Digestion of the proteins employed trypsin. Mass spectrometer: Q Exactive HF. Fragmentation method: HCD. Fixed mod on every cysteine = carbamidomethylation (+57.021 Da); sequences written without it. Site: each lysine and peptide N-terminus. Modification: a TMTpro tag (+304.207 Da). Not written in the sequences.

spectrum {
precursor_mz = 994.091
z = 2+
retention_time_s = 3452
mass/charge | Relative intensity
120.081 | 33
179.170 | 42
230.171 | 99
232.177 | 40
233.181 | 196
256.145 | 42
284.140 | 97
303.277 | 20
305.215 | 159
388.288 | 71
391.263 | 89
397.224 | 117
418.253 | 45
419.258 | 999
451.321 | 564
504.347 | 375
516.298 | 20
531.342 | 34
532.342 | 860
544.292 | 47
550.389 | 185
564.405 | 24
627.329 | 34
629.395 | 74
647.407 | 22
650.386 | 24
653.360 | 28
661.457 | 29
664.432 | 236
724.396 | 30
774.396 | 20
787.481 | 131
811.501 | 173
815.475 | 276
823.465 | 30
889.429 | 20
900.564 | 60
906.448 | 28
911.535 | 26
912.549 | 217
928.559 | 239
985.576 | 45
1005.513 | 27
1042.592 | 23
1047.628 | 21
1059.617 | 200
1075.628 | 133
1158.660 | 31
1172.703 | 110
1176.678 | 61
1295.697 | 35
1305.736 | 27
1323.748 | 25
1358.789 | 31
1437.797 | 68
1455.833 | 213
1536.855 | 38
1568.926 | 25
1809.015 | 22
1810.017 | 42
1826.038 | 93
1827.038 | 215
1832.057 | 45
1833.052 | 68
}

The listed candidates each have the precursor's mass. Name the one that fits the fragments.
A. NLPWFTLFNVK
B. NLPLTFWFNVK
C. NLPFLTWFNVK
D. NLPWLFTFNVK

NLPWLFTFNVK, listed as D. Counting the matched b and y ions gives 16 for A, 14 for B, 14 for C and 20 for D.

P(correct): 99%
Assigned peaks: 419.258 = b1, 532.342 = b2, 451.321 = y1, 504.347 = a2, 815.475 = b4, 928.559 = b5, 664.432 = y3, 912.549 = y5, 1455.833 = y9, 1059.617 = y6, 550.389 = y2, 811.501 = y4, 305.215 = tag ion, 1075.628 = b6, 787.481 = a4, 397.224 = internal LPW, 1172.703 = y7, 284.140 = internal PW, 391.263 = a1, 629.395 = b3, 1437.797 = b9, 1176.678 = b7, 900.564 = a5, 544.292 = internal PWLF, 985.576 = p-NH3++, 256.145 = internal PW-CO, 1536.855 = b10, 120.081 = imm F, 1358.789 = y8, 1158.660 = b7-H2O, 1305.736 = b8-H2O, 911.535 = b5-NH3, 1323.748 = b8, 1568.926 = y10, 1042.592 = y6-NH3, 647.407 = y3-NH3, 1047.628 = a6